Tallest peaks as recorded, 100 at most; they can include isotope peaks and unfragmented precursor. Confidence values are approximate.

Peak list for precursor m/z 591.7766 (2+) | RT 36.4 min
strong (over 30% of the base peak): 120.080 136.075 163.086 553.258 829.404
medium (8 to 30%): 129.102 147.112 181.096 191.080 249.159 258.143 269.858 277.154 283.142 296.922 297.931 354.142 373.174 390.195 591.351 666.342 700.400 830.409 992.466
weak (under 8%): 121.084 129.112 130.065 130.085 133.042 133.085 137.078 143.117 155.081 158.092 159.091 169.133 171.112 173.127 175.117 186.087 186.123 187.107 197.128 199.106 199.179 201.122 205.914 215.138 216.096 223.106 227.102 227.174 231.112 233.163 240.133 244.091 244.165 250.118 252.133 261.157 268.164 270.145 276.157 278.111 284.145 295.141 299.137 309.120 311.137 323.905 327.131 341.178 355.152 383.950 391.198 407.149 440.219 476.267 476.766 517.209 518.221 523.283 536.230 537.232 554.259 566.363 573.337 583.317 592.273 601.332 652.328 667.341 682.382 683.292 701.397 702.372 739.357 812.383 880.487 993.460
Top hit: (carb)-FYYIYNEK
Match probability: 90%
Modifications: carbamylation on the N-terminus; Molecular formula: C58H75N11O16; Mass error: -0.6 ppm; Backbone bonds with an ion: 7 of 7; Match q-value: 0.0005; Observed mass: 1181.539 Da; Stretches of unproven order: none
Peak assignments:
imm. F	120.080
imm. F iso1	121.084
y1-18	129.102
y1-17	130.085
imm. Y	136.075
imm. Y iso1	137.078
y1	147.112
a1	163.086
b1	191.080
int. NE-28	216.096
int. NE	244.091
int. YI-28	249.159
int. YN-28	250.118
y2-18	258.143
y2	276.157
int. YI	277.154
int. YN	278.111
int. YY-28	299.137
int. YY	327.131
b2	354.142
y3-17	373.174
y3	390.195
int. IYN	391.198
int. YYI	440.219
b3	517.209
y4-17	536.230
y4-17 iso1	537.232
y4	553.258
int. YIYN	554.259
y5	666.342
y5 iso1	667.341
y6-17	812.383
y6	829.404
y6 iso1	830.409
y7	992.466

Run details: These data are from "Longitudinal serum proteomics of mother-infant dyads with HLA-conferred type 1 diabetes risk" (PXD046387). The sample material stems from Homo sapiens. Experimental condition: material: cord blood serum; clinical group: HLA-conferred type 1 diabetes risk; time: birth. The digestion used trypsin. Instrument used: Q Exactive HF. Fragmentation used: HCD.